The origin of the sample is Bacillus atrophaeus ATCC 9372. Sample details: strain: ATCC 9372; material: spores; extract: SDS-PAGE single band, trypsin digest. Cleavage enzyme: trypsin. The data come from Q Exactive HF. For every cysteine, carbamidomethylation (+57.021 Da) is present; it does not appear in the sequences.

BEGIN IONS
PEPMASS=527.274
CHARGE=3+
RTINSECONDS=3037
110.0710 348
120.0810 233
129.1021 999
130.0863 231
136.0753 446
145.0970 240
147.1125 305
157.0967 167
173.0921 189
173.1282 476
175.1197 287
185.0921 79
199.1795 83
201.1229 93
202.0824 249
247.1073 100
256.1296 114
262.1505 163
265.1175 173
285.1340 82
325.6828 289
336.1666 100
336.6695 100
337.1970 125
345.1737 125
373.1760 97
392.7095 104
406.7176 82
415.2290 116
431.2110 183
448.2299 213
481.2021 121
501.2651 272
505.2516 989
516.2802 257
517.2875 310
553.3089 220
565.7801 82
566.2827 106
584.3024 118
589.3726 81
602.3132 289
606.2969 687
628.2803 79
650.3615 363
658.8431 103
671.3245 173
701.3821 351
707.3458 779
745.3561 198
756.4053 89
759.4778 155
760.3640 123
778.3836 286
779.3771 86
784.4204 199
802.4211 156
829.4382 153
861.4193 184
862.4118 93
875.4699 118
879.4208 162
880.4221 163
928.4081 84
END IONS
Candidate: SLKSEGVTATTGWSR
Conf.: confident, 99%
Modifications: none
Molecular formula: C67H110N20O24
Calculated mass: 1578.8002 Da
Intensity explained: 51%
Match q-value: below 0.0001
From protein: Glucose-6-phosphate 1-dehydrogenase (zwf, A0ABN3ZDJ3)
Residues: 131-145
Organism: Bacillus atrophaeus
Neutral mass: 1578.800 Da
Fragment matches: 129.1021 (GV-CO internal); 505.2516 (y4); 707.3458 (y6); 606.2969 (y5); 173.1282 (a2); 701.3821 (b7); 602.3132 (b6); 175.1197 (y1); 778.3836 (y7); 145.0970 (TA-CO internal); 448.2299 (y3); 784.4204 (b8-H2O); 173.0921 (TA internal); 861.4193 (y8-H2O); 157.0967 (GV internal); 262.1505 (y2); 802.4211 (b8); 345.1737 (y6-H2O²⁺); 584.3024 (b6-H2O); 392.7095 (b8-H2O²⁺); 201.1229 (b2); 862.4118 (y8-NH3)